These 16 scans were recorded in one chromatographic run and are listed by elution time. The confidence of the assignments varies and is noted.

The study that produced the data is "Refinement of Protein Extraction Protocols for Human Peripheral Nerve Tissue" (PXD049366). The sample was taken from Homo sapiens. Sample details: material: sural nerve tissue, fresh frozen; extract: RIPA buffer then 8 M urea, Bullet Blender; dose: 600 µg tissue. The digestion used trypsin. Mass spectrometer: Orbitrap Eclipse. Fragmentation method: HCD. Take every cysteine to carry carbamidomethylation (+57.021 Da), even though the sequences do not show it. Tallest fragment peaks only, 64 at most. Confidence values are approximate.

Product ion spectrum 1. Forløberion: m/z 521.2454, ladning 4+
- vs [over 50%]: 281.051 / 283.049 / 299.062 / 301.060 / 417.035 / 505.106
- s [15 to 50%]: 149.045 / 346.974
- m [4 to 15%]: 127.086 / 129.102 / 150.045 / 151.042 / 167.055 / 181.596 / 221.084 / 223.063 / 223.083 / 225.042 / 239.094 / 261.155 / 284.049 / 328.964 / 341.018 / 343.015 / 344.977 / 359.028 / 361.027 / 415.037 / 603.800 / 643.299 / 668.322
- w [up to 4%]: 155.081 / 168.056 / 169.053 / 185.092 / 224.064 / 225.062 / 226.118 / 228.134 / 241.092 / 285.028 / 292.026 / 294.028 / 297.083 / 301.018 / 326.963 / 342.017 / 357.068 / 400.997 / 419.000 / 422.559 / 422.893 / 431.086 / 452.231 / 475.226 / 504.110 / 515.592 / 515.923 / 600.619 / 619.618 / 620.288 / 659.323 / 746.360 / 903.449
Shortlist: none found

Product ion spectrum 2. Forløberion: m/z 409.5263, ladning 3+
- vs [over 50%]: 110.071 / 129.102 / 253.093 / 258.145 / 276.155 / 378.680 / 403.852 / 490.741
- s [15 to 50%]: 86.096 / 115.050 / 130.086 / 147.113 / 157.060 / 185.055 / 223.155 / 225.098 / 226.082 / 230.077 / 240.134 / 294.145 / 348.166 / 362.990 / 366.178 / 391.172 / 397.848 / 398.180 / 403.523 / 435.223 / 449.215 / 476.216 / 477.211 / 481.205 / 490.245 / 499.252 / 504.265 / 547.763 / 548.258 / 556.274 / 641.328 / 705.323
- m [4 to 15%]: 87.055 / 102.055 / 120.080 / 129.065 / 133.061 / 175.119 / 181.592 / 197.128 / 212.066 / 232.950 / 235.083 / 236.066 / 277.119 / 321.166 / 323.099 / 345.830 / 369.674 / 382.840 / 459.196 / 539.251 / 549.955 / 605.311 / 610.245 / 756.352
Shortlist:
* N(deam)NQIDHIDEK | moderate
* NN(deam)QIDHIDEK | very low
The fragments leave the site open.
Protein: Lumican (LUM, P51884)
Interpreted peaks for the first candidate:
imm L/I: 86.096
imm N: 87.055
imm E: 102.055
imm H: 110.071
y1-H2O: 129.102
y1-NH3: 130.086
y1: 147.113
b2-H2O: 212.066
int. DH-CO: 225.098
b2: 230.077
int. DH: 253.093
y2-H2O: 258.145
y2: 276.155
y5++: 321.166
int. IDH: 366.178
y6-H2O++: 369.674
y6++: 378.680
precursor-H2O+++: 403.523
precursor-NH3+++: 403.852
y7++: 435.223
b8++: 476.216
int. DHID: 481.205
y8-H2O++: 490.245
y8-NH3++: 490.741
y8++: 499.252
y4: 504.265
y9-NH3++: 547.763
y9++: 556.274
y5: 641.328
y6: 756.352

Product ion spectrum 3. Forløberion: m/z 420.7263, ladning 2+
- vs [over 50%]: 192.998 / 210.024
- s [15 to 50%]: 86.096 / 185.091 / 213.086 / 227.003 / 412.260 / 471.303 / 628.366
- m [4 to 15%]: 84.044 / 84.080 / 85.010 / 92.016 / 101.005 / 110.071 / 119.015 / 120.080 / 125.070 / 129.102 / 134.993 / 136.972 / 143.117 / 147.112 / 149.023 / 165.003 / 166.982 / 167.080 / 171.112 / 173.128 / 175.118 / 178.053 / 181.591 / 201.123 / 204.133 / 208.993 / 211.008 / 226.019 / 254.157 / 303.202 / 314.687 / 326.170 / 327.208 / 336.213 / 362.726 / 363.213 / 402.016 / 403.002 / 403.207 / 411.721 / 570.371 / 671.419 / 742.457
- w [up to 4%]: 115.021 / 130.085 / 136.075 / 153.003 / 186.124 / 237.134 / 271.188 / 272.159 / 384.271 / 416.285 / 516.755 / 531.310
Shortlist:
* N(deam)PPDIVGK | very high
PTMs: deamidation on N1 | Bond coverage: 7 of 7 | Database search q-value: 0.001 | Protein: Myelin protein P0 (MPZ, P25189)
Interpreted peaks:
imm K-NH3: 84.080
imm L/I: 86.096
y1-H2O: 129.102
y1-NH3: 130.085
y1: 147.112
a2: 185.091
y2-H2O: 186.124
y2: 204.133
b2: 213.086
y3: 303.202
y6++: 314.687
int. PDI: 326.170
y7++: 363.213
precursor-H2O++: 411.721
y4: 416.285
y5: 531.310
y6: 628.366

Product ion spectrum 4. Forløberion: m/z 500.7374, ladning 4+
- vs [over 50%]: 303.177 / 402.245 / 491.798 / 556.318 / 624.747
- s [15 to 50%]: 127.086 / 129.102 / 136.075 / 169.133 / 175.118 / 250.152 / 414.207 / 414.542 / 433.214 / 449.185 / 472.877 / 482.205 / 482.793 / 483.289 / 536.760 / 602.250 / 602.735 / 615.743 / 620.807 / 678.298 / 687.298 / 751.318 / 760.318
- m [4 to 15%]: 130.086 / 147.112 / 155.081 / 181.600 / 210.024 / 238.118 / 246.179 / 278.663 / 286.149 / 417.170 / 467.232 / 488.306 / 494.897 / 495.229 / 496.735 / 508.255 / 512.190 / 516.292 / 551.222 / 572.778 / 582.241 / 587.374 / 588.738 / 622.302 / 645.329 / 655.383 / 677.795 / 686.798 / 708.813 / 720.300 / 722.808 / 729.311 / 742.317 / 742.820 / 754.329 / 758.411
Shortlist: no confident match

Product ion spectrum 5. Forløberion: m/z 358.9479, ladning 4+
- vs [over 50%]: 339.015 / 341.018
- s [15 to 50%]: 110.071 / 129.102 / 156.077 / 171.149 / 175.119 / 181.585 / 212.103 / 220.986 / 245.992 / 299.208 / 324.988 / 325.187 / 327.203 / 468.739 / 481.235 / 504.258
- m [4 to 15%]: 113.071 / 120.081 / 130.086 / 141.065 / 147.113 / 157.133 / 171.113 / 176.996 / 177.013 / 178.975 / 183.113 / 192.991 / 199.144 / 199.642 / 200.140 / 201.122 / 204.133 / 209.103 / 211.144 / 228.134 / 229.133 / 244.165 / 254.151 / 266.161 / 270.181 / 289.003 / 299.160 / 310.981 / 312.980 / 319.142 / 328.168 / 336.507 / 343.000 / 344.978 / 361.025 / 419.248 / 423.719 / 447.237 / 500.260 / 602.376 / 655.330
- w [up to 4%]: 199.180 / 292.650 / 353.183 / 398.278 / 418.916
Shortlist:
* VVAGVAN(-nh3)ALAHKYH | moderate
Interpreted peaks:
imm H: 110.071
y1: 156.077
a2: 171.149
b2: 199.144
int. VAG: 228.134
b3: 270.181
y4++: 292.650
a4: 299.208
y2: 319.142
b4: 327.203
y5++: 328.168
y9+++: 336.507
int. AN(-nh3)AL: 353.183
y3: 447.237
y8++: 468.739
int. AHKY: 500.260
y9++: 504.258
y5: 655.330

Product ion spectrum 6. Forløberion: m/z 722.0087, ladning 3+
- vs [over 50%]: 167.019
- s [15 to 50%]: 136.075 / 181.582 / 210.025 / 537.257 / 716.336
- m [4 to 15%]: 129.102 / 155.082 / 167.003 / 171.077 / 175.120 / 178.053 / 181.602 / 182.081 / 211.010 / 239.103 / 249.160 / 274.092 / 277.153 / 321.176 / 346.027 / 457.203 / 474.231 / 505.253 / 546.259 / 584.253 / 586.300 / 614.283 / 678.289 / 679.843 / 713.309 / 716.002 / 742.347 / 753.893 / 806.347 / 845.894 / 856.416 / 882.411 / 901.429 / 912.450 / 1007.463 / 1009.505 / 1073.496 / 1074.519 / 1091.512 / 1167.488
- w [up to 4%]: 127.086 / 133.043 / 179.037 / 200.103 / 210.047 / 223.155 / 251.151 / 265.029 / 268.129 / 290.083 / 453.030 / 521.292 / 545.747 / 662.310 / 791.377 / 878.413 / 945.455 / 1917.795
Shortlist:
* GAAGPP(ox)GPP(ox)GAAGTPGLQGM(ox)P(ox)GER | very low
Interpreted peaks:
y1: 175.120
b3: 200.103
int. GPP(ox): 268.129
y4-NH3: 457.203
y4: 474.231
y10++: 537.257
y6: 678.289
precursor-H2O+++: 716.002
precursor-NH3+++: 716.336
y7-CH4SO: 742.347
y7: 806.347
y9-CH4SO: 912.450
y10-CH4SO: 1009.505
y10: 1073.496
b14: 1091.512

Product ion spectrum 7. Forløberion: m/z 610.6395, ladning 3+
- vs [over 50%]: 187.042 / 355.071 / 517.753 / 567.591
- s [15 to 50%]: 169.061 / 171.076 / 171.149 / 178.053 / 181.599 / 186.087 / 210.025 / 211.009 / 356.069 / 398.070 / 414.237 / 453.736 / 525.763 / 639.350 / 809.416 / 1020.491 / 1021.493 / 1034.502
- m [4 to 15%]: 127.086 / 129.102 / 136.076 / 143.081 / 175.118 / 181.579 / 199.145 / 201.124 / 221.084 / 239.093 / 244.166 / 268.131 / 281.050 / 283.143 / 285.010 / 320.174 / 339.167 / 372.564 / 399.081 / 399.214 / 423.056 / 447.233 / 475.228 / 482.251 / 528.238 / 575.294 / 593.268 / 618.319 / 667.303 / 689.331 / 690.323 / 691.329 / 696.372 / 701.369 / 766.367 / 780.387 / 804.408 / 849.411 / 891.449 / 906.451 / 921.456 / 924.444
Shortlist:
* TGPP(ox)GPSGISGPP(ox)GPP(ox)GPAGK | very low
Interpreted peaks:
y1-H2O: 129.102
y7++: 320.174
y10++: 453.736
y11++: 482.251
y12++: 525.763
y7: 639.350
b8: 667.303
y8: 696.372
b9: 780.387
y9: 809.416
b10-H2O: 849.411
y10: 906.451
b11: 924.444
b12: 1021.493

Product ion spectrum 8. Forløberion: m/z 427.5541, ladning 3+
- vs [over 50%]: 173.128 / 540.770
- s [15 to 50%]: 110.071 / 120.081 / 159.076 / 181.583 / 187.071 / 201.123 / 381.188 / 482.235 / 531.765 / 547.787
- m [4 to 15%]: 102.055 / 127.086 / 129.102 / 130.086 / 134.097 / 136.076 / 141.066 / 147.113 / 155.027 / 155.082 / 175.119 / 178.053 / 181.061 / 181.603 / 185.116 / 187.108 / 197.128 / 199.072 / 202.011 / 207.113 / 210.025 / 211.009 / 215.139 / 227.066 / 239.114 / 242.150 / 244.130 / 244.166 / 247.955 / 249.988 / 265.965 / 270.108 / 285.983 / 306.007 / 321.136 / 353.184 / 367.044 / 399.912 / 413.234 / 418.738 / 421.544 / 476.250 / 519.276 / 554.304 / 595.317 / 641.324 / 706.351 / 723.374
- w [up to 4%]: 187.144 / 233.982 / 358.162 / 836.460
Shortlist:
* SLEDLQLTHN(-nh3)K | moderate
Interpreted peaks:
imm E: 102.055
imm H: 110.071
y1-H2O: 129.102
y1-NH3: 130.086
y1: 147.113
a2: 173.128
int. LT-CO: 187.144
int. LT-H2O: 197.128
b2: 201.123
int. LT: 215.139
int. TH: 239.114
int. LQ: 242.150
y2: 244.130
y6-H2O++: 353.184
int. LED: 358.162
y3: 381.188
y7++: 418.738
y8++: 476.250
y4: 482.235
y9-H2O++: 531.765
y9++: 540.770
y5: 595.317
y6-NH3: 706.351
y6: 723.374
y7: 836.460

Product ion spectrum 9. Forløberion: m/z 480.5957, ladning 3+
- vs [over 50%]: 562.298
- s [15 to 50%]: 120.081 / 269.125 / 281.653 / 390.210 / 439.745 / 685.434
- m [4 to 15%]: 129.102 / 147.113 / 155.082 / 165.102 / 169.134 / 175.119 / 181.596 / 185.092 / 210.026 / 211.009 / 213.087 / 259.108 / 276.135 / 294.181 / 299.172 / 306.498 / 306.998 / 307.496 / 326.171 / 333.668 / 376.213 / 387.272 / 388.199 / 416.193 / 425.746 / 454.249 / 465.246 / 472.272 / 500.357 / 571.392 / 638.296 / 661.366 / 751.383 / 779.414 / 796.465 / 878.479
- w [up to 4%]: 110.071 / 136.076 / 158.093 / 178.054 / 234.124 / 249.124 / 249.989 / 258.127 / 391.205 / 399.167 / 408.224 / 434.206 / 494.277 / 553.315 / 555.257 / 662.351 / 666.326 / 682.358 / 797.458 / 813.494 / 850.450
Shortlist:
* M(ox)KPVPD(-h2o)LVPGNFK | low
Interpreted peaks:
imm F: 120.081
y1-H2O: 129.102
y1: 147.113
int. PG: 155.082
b2-H2O: 258.127
b2-NH3: 259.108
int. PGN: 269.125
b2: 276.135
y5++: 281.653
y2: 294.181
b6++: 333.668
b7++: 390.210
y3: 408.224
int. PGNF: 416.193
b8++: 439.745
b4-H2O: 454.249
y4: 465.246
y5: 562.298
y6: 661.366
b6: 666.326
b7: 779.414
b8: 878.479

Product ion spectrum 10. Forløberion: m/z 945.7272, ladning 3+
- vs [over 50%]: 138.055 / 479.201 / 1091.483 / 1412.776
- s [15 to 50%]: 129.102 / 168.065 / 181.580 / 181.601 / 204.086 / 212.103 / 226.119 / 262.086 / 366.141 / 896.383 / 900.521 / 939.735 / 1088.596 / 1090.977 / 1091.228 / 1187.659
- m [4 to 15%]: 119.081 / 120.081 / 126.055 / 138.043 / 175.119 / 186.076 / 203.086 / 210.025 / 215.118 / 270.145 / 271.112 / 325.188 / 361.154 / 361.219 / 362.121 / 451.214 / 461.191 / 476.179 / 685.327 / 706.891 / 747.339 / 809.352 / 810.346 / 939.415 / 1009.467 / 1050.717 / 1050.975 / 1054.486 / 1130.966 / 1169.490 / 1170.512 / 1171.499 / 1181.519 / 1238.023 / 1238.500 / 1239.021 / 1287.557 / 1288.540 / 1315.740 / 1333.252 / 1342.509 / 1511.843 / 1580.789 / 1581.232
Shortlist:
* TCVDVNECDLNPNICLSGTCENTK with a sodium ion in place of a proton (+21.982 Da); the site is not settled | low
Interpreted peaks:
y1-H2O: 129.102
b2: 262.086
b3: 361.154
b4: 476.179
y13++: 747.339
y7: 809.352
y8: 896.383
precursor-H2O+++: 939.735
y9: 1009.467
y19++: 1130.966
y10: 1169.490
y20-H2O++: 1171.499
y21++: 1238.023
y22++: 1287.557
b11: 1342.509

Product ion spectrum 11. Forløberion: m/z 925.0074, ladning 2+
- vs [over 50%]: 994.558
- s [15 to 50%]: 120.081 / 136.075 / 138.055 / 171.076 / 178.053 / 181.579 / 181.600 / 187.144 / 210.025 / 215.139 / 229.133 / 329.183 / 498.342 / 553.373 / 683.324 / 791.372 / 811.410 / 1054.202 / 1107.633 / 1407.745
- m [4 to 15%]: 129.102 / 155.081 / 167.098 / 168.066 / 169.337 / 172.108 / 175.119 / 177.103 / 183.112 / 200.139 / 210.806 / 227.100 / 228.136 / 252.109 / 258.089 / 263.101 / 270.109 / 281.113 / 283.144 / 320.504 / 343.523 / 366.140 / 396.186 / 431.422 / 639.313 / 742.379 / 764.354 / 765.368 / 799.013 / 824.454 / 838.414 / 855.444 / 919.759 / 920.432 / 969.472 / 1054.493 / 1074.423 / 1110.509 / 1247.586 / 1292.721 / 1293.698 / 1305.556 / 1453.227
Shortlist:
* TLNIN(deam)GQIPTGEGPPLVK | high
PTMs: deamidation on N5 | Bond coverage: 7 of 17 | Protein: Protein 4.1 (EPB41, P11171)
Interpreted peaks:
y1-H2O: 129.102
a2: 187.144
b2: 215.139
b3: 329.183
y5: 553.373
b7: 742.379
y10: 994.558
y11: 1107.633
y13: 1292.721
y14: 1407.745

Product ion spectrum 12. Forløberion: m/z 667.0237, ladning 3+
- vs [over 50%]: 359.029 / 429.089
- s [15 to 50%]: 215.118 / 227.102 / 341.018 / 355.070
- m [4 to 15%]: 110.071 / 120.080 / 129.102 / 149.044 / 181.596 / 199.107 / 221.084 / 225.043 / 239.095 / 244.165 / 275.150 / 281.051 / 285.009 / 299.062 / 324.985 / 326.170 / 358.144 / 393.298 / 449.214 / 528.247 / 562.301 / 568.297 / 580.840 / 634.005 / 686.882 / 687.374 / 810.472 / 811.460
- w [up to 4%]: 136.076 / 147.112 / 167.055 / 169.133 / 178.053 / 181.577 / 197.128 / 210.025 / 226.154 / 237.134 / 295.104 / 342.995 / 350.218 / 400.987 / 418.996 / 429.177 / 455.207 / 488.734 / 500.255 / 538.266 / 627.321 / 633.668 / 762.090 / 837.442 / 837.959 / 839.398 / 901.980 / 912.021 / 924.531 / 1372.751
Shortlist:
* VPEMAVPDVHLPEVQ(deam)LPK | high
PTMs: deamidation on Q15 | Bond coverage: 10 of 17 | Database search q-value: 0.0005 | Protein: Periaxin (PRX, Q9BXM0)
Interpreted peaks:
imm H: 110.071
y1-H2O: 129.102
y1: 147.112
a2: 169.133
b2: 197.128
y2-H2O: 226.154
y2: 244.165
b3: 326.170
a5: 500.255
b5: 528.247
b10++: 538.266
y10++: 580.840
b6: 627.321
y17+++: 634.005
y12++: 686.882
y7: 811.460
y15++: 837.442
b8: 839.398
y16++: 901.980
y8: 924.531
y12: 1372.751

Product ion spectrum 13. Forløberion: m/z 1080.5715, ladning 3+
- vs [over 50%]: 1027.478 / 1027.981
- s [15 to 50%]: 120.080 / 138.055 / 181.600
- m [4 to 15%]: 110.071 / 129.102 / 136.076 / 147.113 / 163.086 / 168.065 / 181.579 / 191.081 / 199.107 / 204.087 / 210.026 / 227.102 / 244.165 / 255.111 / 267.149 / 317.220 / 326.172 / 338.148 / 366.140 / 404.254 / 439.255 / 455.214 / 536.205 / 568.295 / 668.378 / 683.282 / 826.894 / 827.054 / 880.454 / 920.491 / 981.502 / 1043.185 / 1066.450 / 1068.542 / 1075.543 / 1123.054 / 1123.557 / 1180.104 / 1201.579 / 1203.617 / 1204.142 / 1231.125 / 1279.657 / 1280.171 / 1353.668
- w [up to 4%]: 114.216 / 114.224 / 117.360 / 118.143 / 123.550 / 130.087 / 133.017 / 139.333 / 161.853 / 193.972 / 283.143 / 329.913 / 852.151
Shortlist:
* IPEVELVTLGAQEEGRAEGAVAVSGMQLSGLK as its M+1 isotope | moderate
* IPEVELVTLGAQ(deam)EEGRAEGAVAVSGMQLSGLK | very low
The 1 Da shift has two readings: isotope or deamidation.
Protein: Periaxin (PRX, Q9BXM0)
Interpreted peaks for the first candidate:
y1-H2O: 129.102
y1-NH3: 130.087
y1: 147.113
y3: 317.220
y4: 404.254
b4: 439.255
b5: 568.295
y9: 920.491
b19-NH3++: 981.502
y23++: 1123.054
y23++ isotope: 1123.557
b24++: 1203.617
y26++: 1279.657

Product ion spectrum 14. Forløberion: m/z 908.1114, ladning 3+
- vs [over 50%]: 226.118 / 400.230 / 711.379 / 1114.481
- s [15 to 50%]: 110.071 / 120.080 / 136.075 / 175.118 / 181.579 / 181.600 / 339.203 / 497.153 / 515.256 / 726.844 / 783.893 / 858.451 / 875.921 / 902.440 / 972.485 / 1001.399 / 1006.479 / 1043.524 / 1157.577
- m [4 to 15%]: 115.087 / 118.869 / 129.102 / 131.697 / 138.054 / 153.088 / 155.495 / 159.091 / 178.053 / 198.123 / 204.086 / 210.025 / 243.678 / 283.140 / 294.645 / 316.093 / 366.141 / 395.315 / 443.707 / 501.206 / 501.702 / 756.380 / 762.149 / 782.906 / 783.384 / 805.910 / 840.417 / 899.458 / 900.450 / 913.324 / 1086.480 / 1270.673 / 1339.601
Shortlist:
* M(ox)YSYVT(-h2o)EELPQLINANFPVDPQR | very low
* M(ox)YS(-h2o)YVTEELPQLINANFPVDPQR | very low
* M(ox)YSYVTE(-h2o)ELPQLINANFPVDPQR | very low
* M(ox)YSYVTEE(-h2o)LPQLINANFPVDPQR | very low
The fragments leave the site open.
Protein: S-formylglutathione hydrolase (ESD, P10768)
Interpreted peaks for the first candidate:
imm F: 120.080
imm Y: 136.075
y1: 175.118
int. PQ-CO: 198.123
int. PQ: 226.118
int. LPQ: 339.203
y3: 400.230
y4: 515.256
y6: 711.379
y7: 858.451
precursor-NH3+++: 902.440
y8: 972.485
b8: 1001.399
y9: 1043.524
a9: 1086.480
b9: 1114.481
y10: 1157.577
y11: 1270.673
b11: 1339.601

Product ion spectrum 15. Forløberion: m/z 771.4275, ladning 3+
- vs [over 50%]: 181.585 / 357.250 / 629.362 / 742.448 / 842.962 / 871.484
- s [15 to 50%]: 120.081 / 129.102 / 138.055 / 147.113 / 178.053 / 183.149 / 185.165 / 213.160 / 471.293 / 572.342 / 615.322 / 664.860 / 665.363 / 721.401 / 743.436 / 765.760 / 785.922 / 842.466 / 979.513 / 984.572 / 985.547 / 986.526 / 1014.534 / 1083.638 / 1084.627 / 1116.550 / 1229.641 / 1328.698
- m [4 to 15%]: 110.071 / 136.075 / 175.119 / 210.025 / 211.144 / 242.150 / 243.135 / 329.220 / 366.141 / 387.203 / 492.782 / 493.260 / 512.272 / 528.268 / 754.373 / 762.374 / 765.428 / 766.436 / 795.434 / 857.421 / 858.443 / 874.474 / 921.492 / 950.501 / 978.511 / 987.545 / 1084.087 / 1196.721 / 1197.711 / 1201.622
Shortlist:
* KVTFNGLNQ(-nh3)MIVIELGTNPLK | very low
* KVTFNGLN(-nh3)QMIVIELGTNPLK | very low
* KVTFN(-nh3)GLNQMIVIELGTNPLK | very low
The fragments leave the site open.
Interpreted peaks for the first candidate:
imm F: 120.081
y1-H2O: 129.102
y1: 147.113
int. IV-CO: 185.165
b2-NH3: 211.144
int. IV: 213.160
int. IE: 243.135
b3: 329.220
y3: 357.250
y4: 471.293
y9++: 492.782
b9++: 493.260
y5: 572.342
b11++: 615.322
y6: 629.362
b12++: 664.860
b12++ isotope: 665.363
b13++: 721.401
y7: 742.448
precursor-H2O+++: 765.428
precursor-NH3+++: 765.760
b14++: 785.922
b15++: 842.466
y8: 871.484
b8: 874.474
b17++: 921.492
b18++: 978.511
y9: 984.572
y10: 1083.638
y20-NH3++: 1084.087
b10: 1116.550
y11: 1196.721
b11: 1229.641
b12: 1328.698

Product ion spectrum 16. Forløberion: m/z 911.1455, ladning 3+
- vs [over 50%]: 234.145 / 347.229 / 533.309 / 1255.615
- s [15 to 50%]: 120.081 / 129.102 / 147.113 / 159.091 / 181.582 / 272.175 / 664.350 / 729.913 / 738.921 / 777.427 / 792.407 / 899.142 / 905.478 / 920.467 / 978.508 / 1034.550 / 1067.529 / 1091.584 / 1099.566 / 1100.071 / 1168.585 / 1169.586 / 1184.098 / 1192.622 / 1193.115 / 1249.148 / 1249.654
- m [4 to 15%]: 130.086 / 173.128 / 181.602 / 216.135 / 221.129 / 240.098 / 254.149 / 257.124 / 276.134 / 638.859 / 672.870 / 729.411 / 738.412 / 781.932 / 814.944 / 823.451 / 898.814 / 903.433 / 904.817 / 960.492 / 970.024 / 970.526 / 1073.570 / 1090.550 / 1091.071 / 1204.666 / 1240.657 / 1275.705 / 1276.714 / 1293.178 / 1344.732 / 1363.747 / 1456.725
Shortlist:
* KYSVWIGGSILASLSTFQQMWISK as its M+1 isotope | high
PTMs: none | Bond coverage: 15 of 23
Interpreted peaks:
imm F: 120.081
y1-H2O: 129.102
y1-NH3: 130.086
y1: 147.113
imm W: 159.091
y2-H2O: 216.135
y2: 234.145
int. QQ: 257.124
int. FQ: 276.134
y3: 347.229
y4: 533.309
b5: 664.350
b13-H2O++: 672.870
b14-H2O++: 729.411
b14-NH3++: 729.913
b14++: 738.412
b6: 777.427
b15++: 781.932
y6: 792.407
b16-H2O++: 823.451
y7-NH3: 903.433
precursor-H2O+++: 904.817
y7: 920.467
b9-H2O: 960.492
b18++: 970.024
b18++ isotope: 970.526
b9: 978.508
y8: 1067.529
b10-H2O: 1073.570
b20-H2O++: 1090.550
b20-NH3++: 1091.071
b10: 1091.584
b20++: 1099.566
b20++ isotope: 1100.071
y9: 1168.585
y9 isotope: 1169.586
b21-NH3++: 1184.098
b21++: 1192.622
b21++ isotope: 1193.115
b11: 1204.666
b22-NH3++: 1240.657
b22++: 1249.148
b22++ isotope: 1249.654
y10: 1255.615
b12: 1275.705
b12 isotope: 1276.714
y23-NH3++: 1293.178
b13-H2O: 1344.732